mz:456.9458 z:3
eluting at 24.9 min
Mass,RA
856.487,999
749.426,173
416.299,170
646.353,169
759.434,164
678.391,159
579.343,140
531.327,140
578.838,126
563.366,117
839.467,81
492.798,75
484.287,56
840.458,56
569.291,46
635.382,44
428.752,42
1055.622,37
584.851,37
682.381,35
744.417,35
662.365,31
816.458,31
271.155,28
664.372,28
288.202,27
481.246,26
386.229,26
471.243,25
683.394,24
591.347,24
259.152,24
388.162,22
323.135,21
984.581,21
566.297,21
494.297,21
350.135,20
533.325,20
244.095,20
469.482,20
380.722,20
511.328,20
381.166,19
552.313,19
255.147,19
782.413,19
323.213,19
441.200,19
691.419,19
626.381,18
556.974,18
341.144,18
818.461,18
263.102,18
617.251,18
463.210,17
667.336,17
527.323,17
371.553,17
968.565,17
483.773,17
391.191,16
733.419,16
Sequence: VITAKPLDDKLR
Certainty: 0.99
Mods: none; Formula: C61H109N17O18; Intensity explained: 64%; Bonds covered: 10 of 11; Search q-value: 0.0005; Observed mass: 1367.816 Da
What each peak is:
- 288.202: y2
- 416.299: y3
- 531.327: y4
- 646.353: y5
- 759.434: y6
- 856.487: y7
- 428.752: y7²⁺
- 984.581: y8
- 492.798: y8²⁺
- 1055.622: y9
- 578.838: y10²⁺
- 386.229: y10³⁺
- 635.382: y11²⁺
- 839.467: y7-NH3
- 484.287: y8-NH3²⁺
- 626.381: y11-H2O²⁺
- 441.200: PLDD internal
- 569.291: PLDDK internal
- 682.381: PLDDKL internal
- 579.343: y10²⁺ M+1

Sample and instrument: The sample analysed here came from Adineta vaga. Experimental condition: material: whole animal soluble protein extract. Peptides were produced with trypsin as the protease. Measurements were performed with timsTOF Pro as the instrument.